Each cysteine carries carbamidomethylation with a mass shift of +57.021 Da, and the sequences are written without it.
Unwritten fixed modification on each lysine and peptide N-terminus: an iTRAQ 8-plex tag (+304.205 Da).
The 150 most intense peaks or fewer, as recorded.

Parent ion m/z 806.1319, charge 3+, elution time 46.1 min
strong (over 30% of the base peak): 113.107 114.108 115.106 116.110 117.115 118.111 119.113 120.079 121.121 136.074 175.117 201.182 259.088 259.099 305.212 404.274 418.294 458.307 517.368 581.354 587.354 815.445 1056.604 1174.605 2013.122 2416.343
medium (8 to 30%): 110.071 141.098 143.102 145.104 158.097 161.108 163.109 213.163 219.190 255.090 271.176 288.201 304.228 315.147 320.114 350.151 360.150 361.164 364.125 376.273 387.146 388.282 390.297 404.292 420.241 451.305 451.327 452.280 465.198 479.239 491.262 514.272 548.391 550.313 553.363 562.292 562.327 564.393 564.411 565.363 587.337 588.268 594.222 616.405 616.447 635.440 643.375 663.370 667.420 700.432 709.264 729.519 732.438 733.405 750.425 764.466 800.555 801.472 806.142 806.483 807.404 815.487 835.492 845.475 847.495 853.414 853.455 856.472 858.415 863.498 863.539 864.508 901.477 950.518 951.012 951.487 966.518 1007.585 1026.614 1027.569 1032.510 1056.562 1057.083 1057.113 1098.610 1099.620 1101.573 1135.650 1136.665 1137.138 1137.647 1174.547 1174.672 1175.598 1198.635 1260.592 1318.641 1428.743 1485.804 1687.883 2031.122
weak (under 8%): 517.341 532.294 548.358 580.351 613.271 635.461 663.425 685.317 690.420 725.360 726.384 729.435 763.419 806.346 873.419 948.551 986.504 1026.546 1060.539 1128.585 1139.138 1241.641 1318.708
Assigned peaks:
- 113.107: reporter
- 114.108: reporter
- 115.106: reporter
- 116.110: reporter
- 117.115: reporter
- 118.111: reporter
- 119.113: reporter
- 121.121: reporter
- 175.117: y1
- 271.176: y2-NH3
- 288.201: y2
- 305.212: cleaved tag
- 404.274: b1
- 458.307: y4
- 517.368: b2
- 587.354: y5
- 588.268: int PFDLD
- 729.519: b4
- 800.555: b5
- 801.472: b12^2
- 950.518: y17^2
- 951.012: y17^2 iso1
- 1056.604: b17-NH3^2
- 1057.113: b17-NH3^2 iso1
- 1060.539: y9-NH3
- 1174.605: y10
- 1687.883: y15
- 2013.122: y18
Peptide: VLVLAATNRPFDLDEAVIR
Assignment confidence: confident
Not ruled out: none close
Mods: only the fixed ones
Precursor mass error: -2.2 ppm
Observed mass: 2415.374 Da

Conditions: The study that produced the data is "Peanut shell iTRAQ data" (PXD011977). The sample comes from Arachis hypogaea. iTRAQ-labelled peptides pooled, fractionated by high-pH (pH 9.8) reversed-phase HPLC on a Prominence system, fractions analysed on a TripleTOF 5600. The sample: run type: fraction series; material: shell; extract: high-pH reversed-phase peptide fraction; itraq channels: mixed treatment conditions. Cleaved with trypsin. Acquired on TripleTOF 5600.